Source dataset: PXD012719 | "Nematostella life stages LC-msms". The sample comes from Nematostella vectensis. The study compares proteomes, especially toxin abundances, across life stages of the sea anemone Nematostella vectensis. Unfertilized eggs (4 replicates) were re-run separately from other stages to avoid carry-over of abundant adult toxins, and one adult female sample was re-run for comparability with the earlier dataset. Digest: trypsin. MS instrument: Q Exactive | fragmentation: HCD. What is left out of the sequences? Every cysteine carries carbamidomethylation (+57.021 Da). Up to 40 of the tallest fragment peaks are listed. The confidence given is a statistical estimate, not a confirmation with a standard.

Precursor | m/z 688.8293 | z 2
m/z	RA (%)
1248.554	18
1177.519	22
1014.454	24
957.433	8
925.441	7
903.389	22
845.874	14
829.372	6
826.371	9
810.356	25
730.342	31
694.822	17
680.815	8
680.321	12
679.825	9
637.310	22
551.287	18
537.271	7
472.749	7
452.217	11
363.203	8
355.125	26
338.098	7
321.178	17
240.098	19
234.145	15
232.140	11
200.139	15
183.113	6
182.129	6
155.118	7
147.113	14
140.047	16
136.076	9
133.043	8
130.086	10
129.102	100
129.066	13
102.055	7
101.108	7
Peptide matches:
  KAYGGAYDVMSSK (prob. 0.99)
Mods: none
Elemental formula: C60H93N15O20S
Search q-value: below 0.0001
Fragment assignments: 129.102 y1-H2O | 1014.454 y10 | 1177.519 y11 | 1248.554 y12 | 551.287 y5 | 321.178 y3 | 234.145 y2 | 200.139 b2 | 147.113 y1 | 129.066 int. GA | 680.321 p-NH3++ | 452.217 y4 | 130.086 y1-NH3 | 136.076 immonium Y | 826.371 b8 | 679.825 p-H2O++ | 957.433 y9 | 363.203 b3 | 925.441 b9 | 101.108 a1 | 829.372 y7 | 182.129 b2-H2O | 183.113 b2-NH3